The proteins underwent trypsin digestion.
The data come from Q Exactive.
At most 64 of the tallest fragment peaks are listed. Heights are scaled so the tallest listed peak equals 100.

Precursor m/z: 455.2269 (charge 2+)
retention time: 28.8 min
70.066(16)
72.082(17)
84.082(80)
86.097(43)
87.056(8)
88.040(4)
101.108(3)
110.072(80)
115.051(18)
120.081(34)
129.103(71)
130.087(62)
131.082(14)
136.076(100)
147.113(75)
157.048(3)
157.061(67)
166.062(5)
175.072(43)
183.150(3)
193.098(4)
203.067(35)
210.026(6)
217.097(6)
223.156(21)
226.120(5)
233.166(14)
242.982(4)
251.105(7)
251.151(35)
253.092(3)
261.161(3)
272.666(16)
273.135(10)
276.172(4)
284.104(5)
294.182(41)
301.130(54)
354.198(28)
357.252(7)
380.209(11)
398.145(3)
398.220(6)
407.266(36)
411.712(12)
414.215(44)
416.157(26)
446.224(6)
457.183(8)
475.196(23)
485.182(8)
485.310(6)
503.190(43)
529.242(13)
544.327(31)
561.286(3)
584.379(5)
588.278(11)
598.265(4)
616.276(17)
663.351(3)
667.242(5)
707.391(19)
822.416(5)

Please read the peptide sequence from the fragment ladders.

The 2+ precursor ion, m/z 455.2269, has neutral mass 908.439 Da.

The y series goes from the C-terminus, and its starting value is water plus a proton (19.018):
y1 147.113: +128.095 = K
y2 294.182: +147.069 = F
y3 407.266: +113.084 = L/I
y4 544.327: +137.061 = H
y5 707.391: +163.064 = Y
y6 822.416: +115.025 = D
From the end of the y ladder to the whole peptide (MH+): 87.03 = S

b series from the N-terminal end, starting value H+ (1.007):
b2 203.067: +202.060 = possibly A + M, or D + S
b4 503.190: +300.123 = possibly H + Y, or N + W
b5 616.276: +113.086 = L/I
Last b -> MH+ - H2O (whole peptide): 275.16 = possibly F + K

SDYHLFK, calculated mass 908.439 Da, is the peptide that was matched. The ladders do not distinguish L from I.

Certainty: 99%
Marked peaks:
immonium K-NH3 84.082
immonium L/I 86.097
immonium D 88.040
immonium K 101.108
immonium H 110.072
immonium F 120.081
y1-H2O 129.103
y1-NH3 130.087
immonium Y 136.076
y1 147.113
a2 175.072
b2 203.067
int(HL-CO) 223.156
int(LF-CO) 233.166
int(HL) 251.151
int(LF) 261.161
y4++ 272.666
int(YH-CO) 273.135
y2-H2O 276.172
y2 294.182
int(YH) 301.130
y5++ 354.198
int(HLF) 398.220
y3 407.266
y6++ 411.712
int(YHL) 414.215
int(DYH) 416.157
parent-H2O++ 446.224
a4 475.196
b4-H2O 485.182
b4 503.190
int(DYHL) 529.242
y4 544.327
int(YHLF) 561.286
a5 588.278
b5-H2O 598.265
b5 616.276
y5 707.391
y6 822.416